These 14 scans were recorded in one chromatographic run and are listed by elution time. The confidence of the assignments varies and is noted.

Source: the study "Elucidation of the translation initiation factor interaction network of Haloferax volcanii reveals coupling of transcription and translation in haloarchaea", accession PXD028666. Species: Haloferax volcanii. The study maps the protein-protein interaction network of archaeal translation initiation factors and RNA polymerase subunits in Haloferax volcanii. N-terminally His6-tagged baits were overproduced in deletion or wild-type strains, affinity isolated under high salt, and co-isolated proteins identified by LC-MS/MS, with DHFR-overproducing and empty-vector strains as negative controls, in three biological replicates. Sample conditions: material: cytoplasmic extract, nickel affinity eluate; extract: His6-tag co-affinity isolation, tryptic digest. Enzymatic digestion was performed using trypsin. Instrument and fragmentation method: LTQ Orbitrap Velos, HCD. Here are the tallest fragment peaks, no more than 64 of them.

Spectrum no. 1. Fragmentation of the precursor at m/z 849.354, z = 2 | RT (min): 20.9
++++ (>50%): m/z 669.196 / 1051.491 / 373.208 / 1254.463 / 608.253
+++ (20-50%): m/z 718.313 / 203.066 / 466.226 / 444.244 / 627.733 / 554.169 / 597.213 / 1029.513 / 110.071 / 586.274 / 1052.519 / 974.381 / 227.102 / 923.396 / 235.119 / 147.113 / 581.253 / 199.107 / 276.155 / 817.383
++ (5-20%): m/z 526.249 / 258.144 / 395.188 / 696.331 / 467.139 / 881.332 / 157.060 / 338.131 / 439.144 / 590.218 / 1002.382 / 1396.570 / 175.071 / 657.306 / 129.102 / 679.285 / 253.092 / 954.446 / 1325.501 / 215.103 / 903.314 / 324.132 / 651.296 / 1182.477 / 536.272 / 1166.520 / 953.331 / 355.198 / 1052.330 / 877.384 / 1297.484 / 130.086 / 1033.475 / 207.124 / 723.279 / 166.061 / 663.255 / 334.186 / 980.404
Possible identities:
- SDVDDDPHVHDAPEK + a sodium ion in place of a proton (+21.982 Da) (site open) (confidence 90%)
Peak identities:
- 1051.49: y(9)
- 373.21: y(3)
- 1254.46: b(11)
- 608.25: int(PHVHD[+21.9819])
- 718.31: y(6)
- 203.07: b(2)
- 444.24: y(4)
- 627.73: b(11)^2
- 110.07: Imm-H
- 227.10: int(PE)
- 235.12: int(PH)
- 147.11: y(1)
- 581.25: y(5)
- 199.11: int(PE-CO)
- 276.16: y(2)
- 817.38: y(7)
- 526.25: y(9)^2
- 258.14: y(2)-H2O
- 881.33: b(8)
- 1396.57: y(12)
- 175.07: a(2)
- 129.10: y(1)-H2O
- 954.45: y(8)
- 1325.50: b(12)
- 215.10: int(DV)
- 1166.52: y(10)
- 355.20: y(3)-H2O
- 130.09: y(1)-NH3
- 1033.48: y(9)-H2O
- 207.12: int(PH-CO)
- 663.26: b(12)^2
- 334.19: int(PHV)
- 980.40: b(9)

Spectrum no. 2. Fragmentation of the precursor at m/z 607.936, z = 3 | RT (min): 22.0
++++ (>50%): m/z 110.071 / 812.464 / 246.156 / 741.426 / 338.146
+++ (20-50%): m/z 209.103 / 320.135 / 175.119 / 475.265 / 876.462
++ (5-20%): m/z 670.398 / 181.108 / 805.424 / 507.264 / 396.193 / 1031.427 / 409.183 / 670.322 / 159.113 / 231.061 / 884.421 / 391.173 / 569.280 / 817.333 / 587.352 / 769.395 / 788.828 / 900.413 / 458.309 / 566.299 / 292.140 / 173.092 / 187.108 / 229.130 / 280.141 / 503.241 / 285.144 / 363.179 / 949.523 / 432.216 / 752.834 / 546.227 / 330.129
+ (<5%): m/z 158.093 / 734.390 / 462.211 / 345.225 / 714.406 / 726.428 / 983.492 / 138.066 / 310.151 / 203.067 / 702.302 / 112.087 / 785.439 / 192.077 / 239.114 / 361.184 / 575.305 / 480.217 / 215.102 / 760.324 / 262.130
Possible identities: no confident match

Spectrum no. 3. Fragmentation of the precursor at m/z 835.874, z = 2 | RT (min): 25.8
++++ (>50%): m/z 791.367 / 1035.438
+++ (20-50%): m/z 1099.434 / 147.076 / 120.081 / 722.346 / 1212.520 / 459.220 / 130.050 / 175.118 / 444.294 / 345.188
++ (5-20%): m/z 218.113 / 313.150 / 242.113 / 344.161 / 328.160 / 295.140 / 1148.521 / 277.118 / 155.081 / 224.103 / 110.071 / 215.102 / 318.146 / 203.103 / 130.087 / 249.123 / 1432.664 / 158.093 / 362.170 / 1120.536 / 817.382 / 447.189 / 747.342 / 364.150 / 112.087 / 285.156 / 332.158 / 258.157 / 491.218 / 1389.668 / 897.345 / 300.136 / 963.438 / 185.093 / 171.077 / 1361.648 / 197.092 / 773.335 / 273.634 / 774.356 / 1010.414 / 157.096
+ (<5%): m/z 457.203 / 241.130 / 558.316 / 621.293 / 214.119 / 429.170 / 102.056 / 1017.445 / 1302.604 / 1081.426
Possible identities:
- TTFESM[+15.9949]RDDLPGSAQ (confidence 70%)
Peak identities:
- 1035.44: b(9)-CH4SO
- 1099.43: b(9)
- 147.08: y(1)
- 120.08: Imm-F
- 1212.52: b(10)
- 459.22: y(5)
- 130.05: y(1)-NH3
- 218.11: y(2)
- 313.15: int(PGSA)
- 242.11: int(PGS)
- 1148.52: b(10)-CH4SO
- 224.10: int(PGS-H2O)
- 203.10: b(2)
- 362.17: y(4)
- 364.15: int(FES)
- 112.09: Imm-R-NH3
- 332.16: b(3)-H2O
- 185.09: b(2)-H2O
- 102.06: Imm-E
- 1302.60: b(12)-CH4SO
- 1081.43: b(9)-H2O

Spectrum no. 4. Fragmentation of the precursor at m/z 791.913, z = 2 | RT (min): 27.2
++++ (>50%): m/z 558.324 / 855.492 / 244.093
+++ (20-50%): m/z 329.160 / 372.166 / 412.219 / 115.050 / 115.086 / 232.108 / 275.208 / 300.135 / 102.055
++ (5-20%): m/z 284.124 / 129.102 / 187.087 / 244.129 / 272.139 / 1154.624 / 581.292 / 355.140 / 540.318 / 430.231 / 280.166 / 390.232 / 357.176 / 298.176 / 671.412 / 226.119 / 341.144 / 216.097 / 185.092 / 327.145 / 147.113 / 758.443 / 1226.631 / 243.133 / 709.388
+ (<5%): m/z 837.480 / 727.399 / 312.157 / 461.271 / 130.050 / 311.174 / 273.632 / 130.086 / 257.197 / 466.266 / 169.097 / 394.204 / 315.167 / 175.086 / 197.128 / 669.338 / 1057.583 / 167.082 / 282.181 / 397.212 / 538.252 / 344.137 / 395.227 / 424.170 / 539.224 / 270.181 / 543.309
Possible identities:
- EGELPW[+15.9949]PSIPADKK (confidence 75%)
Peak identities:
- 558.32: y(5)
- 855.49: y(8)
- 412.22: int(PADK)
- 275.21: y(2)
- 102.06: a(1)
- 284.12: int(PAD)
- 129.10: y(1)-H2O
- 1154.62: y(10)
- 581.29: int(PSIPAD)
- 540.32: y(5)-H2O
- 280.17: int(PSI-H2O)
- 390.23: y(3)
- 298.18: int(PSI)
- 671.41: y(6)
- 147.11: y(1)
- 758.44: y(7)
- 837.48: y(8)-H2O
- 727.40: y(13)^2
- 461.27: y(4)
- 130.09: y(1)-NH3
- 257.20: y(2)-H2O
- 466.27: int(PSIPA)
- 315.17: int(ADK)
- 1057.58: y(9)
- 282.18: int(IPA)
- 395.23: int(PSIP)

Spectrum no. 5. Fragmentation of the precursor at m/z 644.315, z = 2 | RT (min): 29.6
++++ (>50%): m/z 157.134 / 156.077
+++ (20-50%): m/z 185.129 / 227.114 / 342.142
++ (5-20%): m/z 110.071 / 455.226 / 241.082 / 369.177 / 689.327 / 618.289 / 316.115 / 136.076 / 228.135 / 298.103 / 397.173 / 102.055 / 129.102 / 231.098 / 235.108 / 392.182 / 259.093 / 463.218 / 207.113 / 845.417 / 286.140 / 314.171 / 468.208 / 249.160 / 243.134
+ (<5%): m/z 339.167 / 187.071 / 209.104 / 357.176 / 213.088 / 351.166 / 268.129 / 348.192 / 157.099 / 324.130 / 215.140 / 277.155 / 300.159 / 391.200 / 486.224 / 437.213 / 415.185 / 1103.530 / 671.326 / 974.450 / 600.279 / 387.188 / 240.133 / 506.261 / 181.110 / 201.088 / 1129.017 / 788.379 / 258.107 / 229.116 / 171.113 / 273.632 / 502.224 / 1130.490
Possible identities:
- AIEEGVAYLDAH (confidence 99%)
Backbone bonds with an ion: 9 of 11
Peak identities:
- 157.13: a(2)
- 156.08: y(1)
- 185.13: b(2)
- 227.11: y(2)
- 342.14: y(3)
- 110.07: Imm-H
- 455.23: y(4)
- 241.08: int(EE-H2O)
- 689.33: y(6)
- 618.29: y(5)
- 316.12: int(EEG)
- 136.08: Imm-Y
- 228.14: int(GVA)
- 298.10: int(EEG-H2O)
- 102.06: Imm-E
- 129.10: int(GV-CO)
- 231.10: int(EE-CO)
- 235.11: int(AY)
- 392.18: int(YLD)
- 259.09: int(EE)
- 463.22: int(AYLD)
- 207.11: int(AY-CO)
- 845.42: y(8)
- 286.14: int(EGV)
- 314.17: b(3)
- 249.16: int(YL-CO)
- 243.13: int(IE)
- 187.07: int(EG)
- 209.10: y(2)-H2O
- 357.18: int(EGVA)
- 268.13: int(EGV-H2O)
- 348.19: int(AYL)
- 157.10: int(GV)
- 324.13: y(3)-H2O
- 215.14: int(IE-CO)
- 277.16: int(YL)
- 391.20: int(GVAY)
- 437.21: y(4)-H2O
- 415.19: int(EEGV)
- 974.45: y(9)
- 600.28: y(5)-H2O
- 229.12: int(LD)
- 171.11: int(VA)

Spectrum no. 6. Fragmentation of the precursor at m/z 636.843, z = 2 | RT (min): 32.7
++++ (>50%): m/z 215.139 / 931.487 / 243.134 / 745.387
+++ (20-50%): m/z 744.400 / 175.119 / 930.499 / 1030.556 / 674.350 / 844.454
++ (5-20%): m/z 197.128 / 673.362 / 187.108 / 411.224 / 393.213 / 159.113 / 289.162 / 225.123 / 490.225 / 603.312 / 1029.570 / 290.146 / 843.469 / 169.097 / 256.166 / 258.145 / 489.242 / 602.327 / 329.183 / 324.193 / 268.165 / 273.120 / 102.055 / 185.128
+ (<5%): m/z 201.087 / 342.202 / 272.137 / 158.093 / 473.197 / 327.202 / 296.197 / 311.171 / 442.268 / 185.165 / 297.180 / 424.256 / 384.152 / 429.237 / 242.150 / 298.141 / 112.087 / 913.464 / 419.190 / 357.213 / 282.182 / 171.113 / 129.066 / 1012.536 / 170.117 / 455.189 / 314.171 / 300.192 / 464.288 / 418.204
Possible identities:
- ELVSVAALAEN[+0.9840]R (confidence 95%)
Backbone bonds with an ion: 10 of 11
Protein: Dihydrofolate reductase HdrA (hdrA, P15093)
Protein's organism: Haloferax volcanii
Peak identities:
- 215.14: a(2)
- 931.49: y(9)
- 243.13: b(2)
- 745.39: y(7)
- 175.12: y(1)
- 1030.56: y(10)
- 674.35: y(6)
- 844.45: y(8)
- 187.11: int(VS)
- 411.22: b(4)-H2O
- 159.11: int(VS-CO)
- 225.12: b(2)-H2O
- 490.23: y(4)
- 603.31: y(5)
- 290.15: y(2)
- 169.10: int(VS-H2O)
- 256.17: int(AAL)
- 258.15: int(SVA)
- 329.18: int(SVAA)
- 324.19: b(3)-H2O
- 273.12: y(2)-NH3
- 102.06: a(1)
- 185.13: int(AL)
- 201.09: int(AE)
- 342.20: b(3)
- 272.14: y(2)-H2O
- 158.09: y(1)-NH3
- 473.20: y(4)-NH3
- 327.20: int(AALA)
- 429.24: b(4)
- 242.15: int(VAA)
- 112.09: Imm-R-NH3
- 419.19: y(3)
- 357.21: int(VSVA)
- 282.18: int(LVS-H2O)
- 171.11: int(VA)
- 1012.54: y(10)-H2O
- 314.17: int(LAE)
- 300.19: int(LVS)

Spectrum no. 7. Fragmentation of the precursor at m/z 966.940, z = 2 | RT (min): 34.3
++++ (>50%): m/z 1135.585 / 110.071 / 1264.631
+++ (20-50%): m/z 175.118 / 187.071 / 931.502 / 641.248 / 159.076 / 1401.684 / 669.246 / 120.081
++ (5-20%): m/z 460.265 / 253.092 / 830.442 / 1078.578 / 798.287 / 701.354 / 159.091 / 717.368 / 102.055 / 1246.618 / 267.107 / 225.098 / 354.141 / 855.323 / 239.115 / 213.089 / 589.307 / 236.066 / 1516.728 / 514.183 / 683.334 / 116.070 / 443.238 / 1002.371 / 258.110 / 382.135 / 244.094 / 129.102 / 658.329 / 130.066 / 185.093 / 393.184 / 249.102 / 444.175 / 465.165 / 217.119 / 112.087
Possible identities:
- DAETDHEGFTLQEWVR (confidence 99%)
Backbone bonds with an ion: 12 of 15
Protein: Dihydrofolate reductase HdrA (hdrA, P15093)
Protein's organism: Haloferax volcanii
Peak identities:
- 1135.59: y(9)
- 110.07: Imm-H
- 1264.63: y(10)
- 175.12: y(1)
- 187.07: b(2)
- 931.50: y(7)
- 641.25: a(6)
- 159.08: a(2)
- 1401.68: y(11)
- 669.25: b(6)
- 120.08: Imm-F
- 460.27: y(3)
- 253.09: int(DH)
- 830.44: y(6)
- 1078.58: y(8)
- 798.29: b(7)
- 701.35: y(11)^2
- 159.09: Imm-W
- 717.37: y(5)
- 102.06: Imm-E
- 1246.62: y(10)-H2O
- 267.11: int(HE)
- 225.10: int(DH-CO)
- 354.14: int(TDH)
- 239.12: int(HE-CO)
- 589.31: y(4)
- 1516.73: y(12)
- 514.18: b(5)-H2O
- 443.24: y(3)-NH3
- 1002.37: b(9)
- 258.11: int(QE)
- 382.14: int(DHE)
- 112.09: Imm-R-NH3

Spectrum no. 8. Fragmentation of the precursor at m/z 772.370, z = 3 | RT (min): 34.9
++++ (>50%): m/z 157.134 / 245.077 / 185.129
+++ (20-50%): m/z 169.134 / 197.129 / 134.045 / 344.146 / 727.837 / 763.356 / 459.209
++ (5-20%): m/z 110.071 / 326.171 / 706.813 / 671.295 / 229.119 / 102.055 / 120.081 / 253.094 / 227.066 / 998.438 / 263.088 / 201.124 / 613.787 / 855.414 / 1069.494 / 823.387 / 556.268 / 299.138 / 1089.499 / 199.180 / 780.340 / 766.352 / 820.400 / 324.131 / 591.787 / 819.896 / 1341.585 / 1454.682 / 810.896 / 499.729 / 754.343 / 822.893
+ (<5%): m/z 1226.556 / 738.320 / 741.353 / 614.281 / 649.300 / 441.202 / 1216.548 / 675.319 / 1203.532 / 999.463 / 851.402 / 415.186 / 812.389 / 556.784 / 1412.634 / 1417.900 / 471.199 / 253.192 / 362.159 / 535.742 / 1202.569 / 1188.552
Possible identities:
- ALLDDLGEAHHTLHDAFPVED (confidence 90%)
Backbone bonds with an ion: 7 of 20
Peak identities:
- 157.13: a(2)
- 245.08: y(2)-H2O
- 185.13: b(2)
- 169.13: int(PV-CO)
- 197.13: int(PV)
- 134.05: y(1)
- 344.15: y(3)-H2O
- 459.21: y(4)
- 110.07: Imm-H
- 326.17: int(PVE)
- 229.12: int(LD)
- 102.06: Imm-E
- 120.08: Imm-F
- 253.09: int(HD)
- 263.09: y(2)
- 201.12: int(LD-CO)
- 855.41: b(16)^2
- 820.40: b(15)^2 M+1
- 324.13: int(HDA)
- 819.90: b(15)^2
- 810.90: b(15)-H2O^2
- 441.20: y(4)-H2O
- 415.19: int(DLGE)
- 471.20: int(HDAF)
- 362.16: y(3)

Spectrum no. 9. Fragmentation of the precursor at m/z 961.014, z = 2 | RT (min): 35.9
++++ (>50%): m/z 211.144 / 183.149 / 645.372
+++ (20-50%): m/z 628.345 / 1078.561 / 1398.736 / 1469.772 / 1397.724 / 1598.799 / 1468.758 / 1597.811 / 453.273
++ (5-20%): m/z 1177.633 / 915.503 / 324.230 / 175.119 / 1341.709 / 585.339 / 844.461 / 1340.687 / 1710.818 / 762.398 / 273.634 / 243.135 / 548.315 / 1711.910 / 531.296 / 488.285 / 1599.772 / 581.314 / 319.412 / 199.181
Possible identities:
- PLIEAGYVYAAQPPLYR (confidence 99%)
Backbone bonds with an ion: 12 of 16
Protein: DNA gyrase subunit B (gyrB, D4GZ01)
Protein's organism: Haloferax volcanii
Peak identities:
- 211.14: b(2)
- 183.15: a(2)
- 645.37: y(5)
- 628.35: y(5)-NH3
- 1078.56: y(9)
- 1398.74: y(12) M+1
- 1469.77: y(13) M+1
- 1397.72: y(12)
- 1468.76: y(13)
- 1597.81: y(14)
- 453.27: b(4)
- 1177.63: y(10)
- 915.50: y(8)
- 324.23: b(3)
- 175.12: y(1)
- 844.46: y(7)
- 1340.69: y(11)
- 243.14: int(IE)
- 548.32: y(4)
- 531.30: y(4)-NH3

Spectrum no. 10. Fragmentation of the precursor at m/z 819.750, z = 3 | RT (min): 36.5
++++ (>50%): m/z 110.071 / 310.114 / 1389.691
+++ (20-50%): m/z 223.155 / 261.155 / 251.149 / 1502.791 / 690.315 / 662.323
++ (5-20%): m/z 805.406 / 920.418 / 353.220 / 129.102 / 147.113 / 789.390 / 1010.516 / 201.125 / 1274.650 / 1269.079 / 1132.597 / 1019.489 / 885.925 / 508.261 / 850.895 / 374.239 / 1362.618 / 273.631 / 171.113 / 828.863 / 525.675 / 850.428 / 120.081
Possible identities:
- DGHVD[-18.0106]ALVTTGANLTHDAIEAIGGK (confidence 35%)
Peak identities:
- 110.07: Imm-H
- 310.11: b(3)
- 261.16: y(3)
- 690.32: b(7)
- 662.32: a(7)
- 129.10: y(1)-H2O
- 147.11: y(1)
- 789.39: b(8)
- 1010.52: y(10)
- 201.13: int(VT)
- 885.93: b(18)^2
- 374.24: y(4)
- 171.11: int(IG)

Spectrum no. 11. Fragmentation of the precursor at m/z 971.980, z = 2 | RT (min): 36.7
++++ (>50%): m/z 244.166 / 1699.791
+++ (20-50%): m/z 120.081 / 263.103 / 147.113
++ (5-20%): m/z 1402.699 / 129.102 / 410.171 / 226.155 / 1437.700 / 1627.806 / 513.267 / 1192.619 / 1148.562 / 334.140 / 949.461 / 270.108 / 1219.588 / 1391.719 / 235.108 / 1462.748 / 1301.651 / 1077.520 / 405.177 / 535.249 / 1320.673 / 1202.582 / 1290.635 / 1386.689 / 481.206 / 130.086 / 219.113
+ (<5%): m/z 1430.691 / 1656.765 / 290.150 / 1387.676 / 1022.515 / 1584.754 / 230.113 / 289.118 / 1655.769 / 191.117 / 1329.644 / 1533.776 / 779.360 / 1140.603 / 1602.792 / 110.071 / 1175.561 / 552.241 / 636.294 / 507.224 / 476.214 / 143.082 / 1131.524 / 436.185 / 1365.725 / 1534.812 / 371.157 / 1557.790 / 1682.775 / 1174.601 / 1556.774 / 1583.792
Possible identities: no reliable match

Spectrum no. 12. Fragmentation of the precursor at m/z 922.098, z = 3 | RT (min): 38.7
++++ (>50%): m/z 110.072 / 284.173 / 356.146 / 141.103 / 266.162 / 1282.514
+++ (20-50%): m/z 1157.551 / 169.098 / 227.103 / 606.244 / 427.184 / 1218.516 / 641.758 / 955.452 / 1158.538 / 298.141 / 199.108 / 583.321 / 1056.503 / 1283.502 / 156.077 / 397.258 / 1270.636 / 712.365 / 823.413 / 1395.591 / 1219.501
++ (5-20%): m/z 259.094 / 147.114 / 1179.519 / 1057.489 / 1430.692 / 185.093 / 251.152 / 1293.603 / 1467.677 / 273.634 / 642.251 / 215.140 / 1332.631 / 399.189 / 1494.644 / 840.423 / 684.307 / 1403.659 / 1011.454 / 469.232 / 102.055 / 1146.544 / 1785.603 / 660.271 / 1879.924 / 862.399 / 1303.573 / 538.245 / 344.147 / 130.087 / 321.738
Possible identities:
- APEEIEM[+15.9949]TLDDLVLTTDQEGEIHK and a sodium ion in place of a proton (+21.982 Da), position not fixed by the fragments (confidence 90%)
Peak identities:
- 110.07: Imm-H
- 284.17: y(2)
- 356.15: int(PEE)
- 141.10: a(2)
- 266.16: y(2)-H2O
- 1282.51: b(11)
- 1157.55: y(10)
- 169.10: b(2)
- 227.10: int(PE)
- 427.18: b(4)
- 1218.52: b(11)-CH4SO
- 955.45: y(8)
- 298.14: b(3)
- 199.11: int(PE-CO)
- 583.32: y(5)
- 1056.50: y(9)
- 397.26: y(3)
- 1270.64: y(11)
- 712.37: y(6)
- 1395.59: b(12)
- 259.09: int(EE)
- 147.11: y(1)
- 251.15: int(IH)
- 215.14: int(TL)
- 399.19: a(4)
- 840.42: y(7)
- 469.23: int(PEEI)
- 102.06: Imm-E
- 344.15: int(LDD)
- 130.09: y(1)-NH3

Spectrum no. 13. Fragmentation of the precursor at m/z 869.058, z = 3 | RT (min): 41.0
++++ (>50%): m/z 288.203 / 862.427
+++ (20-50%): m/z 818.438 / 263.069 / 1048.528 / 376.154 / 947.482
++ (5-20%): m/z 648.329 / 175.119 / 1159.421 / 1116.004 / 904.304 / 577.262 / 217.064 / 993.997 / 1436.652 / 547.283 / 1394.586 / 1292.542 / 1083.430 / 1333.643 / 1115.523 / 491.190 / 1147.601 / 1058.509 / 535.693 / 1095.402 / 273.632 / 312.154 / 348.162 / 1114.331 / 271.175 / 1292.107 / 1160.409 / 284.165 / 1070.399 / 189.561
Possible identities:
- M[+15.9949]DIDEFDPSAIADVTEGLTGSDLR plus a sodium ion in place of a proton (+21.982 Da), site not determined (confidence 90%)
Peak identities:
- 288.20: y(2)
- 818.44: y(8)
- 263.07: b(2)
- 1048.53: y(10)
- 376.15: b(3)
- 947.48: y(9)
- 648.33: y(6)
- 175.12: y(1)
- 1159.42: b(10)
- 904.30: b(7)
- 547.28: y(5)
- 1333.64: y(13)
- 1115.52: y(21)^2
- 1147.60: y(11)
- 312.15: b(3)-CH4SO
- 348.16: a(3)
- 271.18: y(2)-NH3

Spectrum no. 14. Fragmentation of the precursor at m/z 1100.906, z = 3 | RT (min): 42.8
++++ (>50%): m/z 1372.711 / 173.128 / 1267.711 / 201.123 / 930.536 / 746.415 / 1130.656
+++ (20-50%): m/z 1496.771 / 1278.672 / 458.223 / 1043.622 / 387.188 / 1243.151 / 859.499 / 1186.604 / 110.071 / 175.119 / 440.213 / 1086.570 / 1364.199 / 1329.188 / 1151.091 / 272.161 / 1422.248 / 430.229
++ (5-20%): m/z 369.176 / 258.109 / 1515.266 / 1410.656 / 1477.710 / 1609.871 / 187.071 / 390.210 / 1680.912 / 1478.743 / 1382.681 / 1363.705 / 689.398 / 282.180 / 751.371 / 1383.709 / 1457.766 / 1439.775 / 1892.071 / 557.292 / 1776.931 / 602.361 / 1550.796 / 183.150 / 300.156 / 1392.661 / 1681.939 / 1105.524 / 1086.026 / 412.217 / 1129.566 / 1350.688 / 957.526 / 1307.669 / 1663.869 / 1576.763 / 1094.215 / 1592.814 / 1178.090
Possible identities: no reliable match